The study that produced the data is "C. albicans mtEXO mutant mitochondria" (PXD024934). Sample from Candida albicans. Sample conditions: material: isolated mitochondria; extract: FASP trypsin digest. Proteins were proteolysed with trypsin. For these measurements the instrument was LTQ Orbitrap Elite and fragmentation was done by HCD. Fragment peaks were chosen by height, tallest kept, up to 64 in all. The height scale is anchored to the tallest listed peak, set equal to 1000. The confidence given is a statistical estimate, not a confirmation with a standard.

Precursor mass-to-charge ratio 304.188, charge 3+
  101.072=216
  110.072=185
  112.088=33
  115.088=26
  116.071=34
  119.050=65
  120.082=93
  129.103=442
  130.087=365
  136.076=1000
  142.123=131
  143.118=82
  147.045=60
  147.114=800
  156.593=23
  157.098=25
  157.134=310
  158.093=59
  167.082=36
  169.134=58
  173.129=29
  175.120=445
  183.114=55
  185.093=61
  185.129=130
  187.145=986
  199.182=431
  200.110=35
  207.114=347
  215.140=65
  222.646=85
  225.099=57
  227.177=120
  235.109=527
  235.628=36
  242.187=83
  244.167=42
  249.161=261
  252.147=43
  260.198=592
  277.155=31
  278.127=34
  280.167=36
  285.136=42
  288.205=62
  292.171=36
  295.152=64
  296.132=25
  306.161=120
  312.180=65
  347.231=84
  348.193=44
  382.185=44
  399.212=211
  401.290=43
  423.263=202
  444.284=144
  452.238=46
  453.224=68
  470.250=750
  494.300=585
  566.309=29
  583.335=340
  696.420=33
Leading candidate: TILLASHR (99%)
PTMs: none; Monoisotopic mass: 909.5396 Da; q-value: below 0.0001; Species: Candida albicans; Neutral mass: 909.542 Da
Fragment assignments:
187.145: a2
470.250: y4
175.120: y1
583.335: y5
399.212: y3
110.072: immonium H
453.224: y4-NH3
312.180: y2
215.140: b2
295.152: y2-NH3
158.093: y1-NH3
452.238: y4-H2O
382.185: y3-NH3
235.628: y4++
292.171: y5++
200.110: y3++
112.088: immonium R-NH3
696.420: y6
566.309: y5-NH3
156.593: y2++